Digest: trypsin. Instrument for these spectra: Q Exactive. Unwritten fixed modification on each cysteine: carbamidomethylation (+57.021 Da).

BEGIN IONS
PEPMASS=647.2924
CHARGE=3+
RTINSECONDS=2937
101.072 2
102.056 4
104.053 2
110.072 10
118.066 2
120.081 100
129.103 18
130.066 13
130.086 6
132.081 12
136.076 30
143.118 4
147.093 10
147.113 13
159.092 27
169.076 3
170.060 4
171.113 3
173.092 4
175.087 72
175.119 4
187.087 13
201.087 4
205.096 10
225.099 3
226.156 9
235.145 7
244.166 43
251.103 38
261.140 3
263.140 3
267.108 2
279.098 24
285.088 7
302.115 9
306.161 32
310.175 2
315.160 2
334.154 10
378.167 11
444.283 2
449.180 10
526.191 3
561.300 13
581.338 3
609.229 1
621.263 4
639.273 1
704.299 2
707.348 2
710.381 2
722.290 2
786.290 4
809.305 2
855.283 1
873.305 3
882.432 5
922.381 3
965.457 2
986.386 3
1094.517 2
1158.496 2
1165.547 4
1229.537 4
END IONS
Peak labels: y1 (147.11), y2 (244.17), y4 (444.28), y5 (581.34), y6 (710.38), y8 (882.43), y10 (1158.50), y11 (1229.54), b2 (334.15), b3 (449.18), y1-H2O (129.10), y1-NH3 (130.09), y2-H2O (226.16), y11-CH4SO (1165.55), a2 (306.16), internal VA-CO (143.12), internal VA (171.11), internal AE-CO (173.09), internal AE (201.09), internal HS (225.10), internal YV-CO (235.15), internal DY-CO (251.10), internal YV (263.14), internal EH (267.11), internal DY (279.10), internal WD (302.12), internal DYV (378.17), Imm-E (102.06), Imm-M (104.05), Imm-H (110.07), Imm-F (120.08), Imm-Y (136.08), Imm-W (159.09)
Leading candidate: FWDYVAEM(+15.99)GDEHSIPK 98%
Modified residues: oxidation on M8 | Formula: C88H122N20O28S | Monoisotopic mass: 1938.8458 Da | Error: +4.9 ppm | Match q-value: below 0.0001 | Observed mass: 1938.855 Da | Residues whose order the peaks leave open: F1-W2, Y4-V5, E7-M8, G9-D10, S13-I14